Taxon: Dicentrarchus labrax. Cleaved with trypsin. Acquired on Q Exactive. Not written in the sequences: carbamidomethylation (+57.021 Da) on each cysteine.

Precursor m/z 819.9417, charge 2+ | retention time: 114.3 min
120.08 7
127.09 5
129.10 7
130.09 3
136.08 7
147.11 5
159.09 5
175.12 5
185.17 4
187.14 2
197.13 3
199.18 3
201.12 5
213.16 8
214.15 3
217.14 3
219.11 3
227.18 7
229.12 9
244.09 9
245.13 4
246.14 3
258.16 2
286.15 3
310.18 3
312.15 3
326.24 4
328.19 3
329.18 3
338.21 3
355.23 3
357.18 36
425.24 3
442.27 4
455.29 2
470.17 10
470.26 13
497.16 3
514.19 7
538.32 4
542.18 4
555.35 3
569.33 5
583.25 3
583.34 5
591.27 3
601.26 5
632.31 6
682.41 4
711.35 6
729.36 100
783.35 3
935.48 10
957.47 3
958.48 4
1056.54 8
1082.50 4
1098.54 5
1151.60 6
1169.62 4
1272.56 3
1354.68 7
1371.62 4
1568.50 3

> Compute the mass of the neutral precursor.
The neutral mass is 1637.869 Da, from (m/z − 1.00728) × 2.

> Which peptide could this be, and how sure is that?
LDQILVLDPPCDLK 99%

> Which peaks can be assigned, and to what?
y(1) 147.11, y(5) 632.31, y(6) 729.36, y(8) 957.47, y(9) 1056.54, y(10) 1169.62, b(2) 229.12, b(3) 357.18, b(4) 470.26, b(5) 583.34, b(6) 682.41, y(1)-H2O 129.10, y(1)-NH3 130.09, y(6)-H2O 711.35, y(10)-H2O 1151.60, a(2) 201.12, a(3) 329.18, a(4) 442.27, a(5) 555.35, int(LV-CO) 185.17, int(IL-CO) 199.18, int(LV) 213.16, int(IL) 227.18, int(DQ) 244.09, int(ILV) 326.24, int(VLD) 328.19, int(QIL) 355.23, int(VLDP) 425.24, int(DPPC) 470.17, int(PPCDL) 583.25

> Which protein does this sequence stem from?
Vesicle-associated membrane protein-associated protein A (VAPA, A0A8P4G5P0), residues 4 to 17.

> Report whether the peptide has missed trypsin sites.
No missed sites.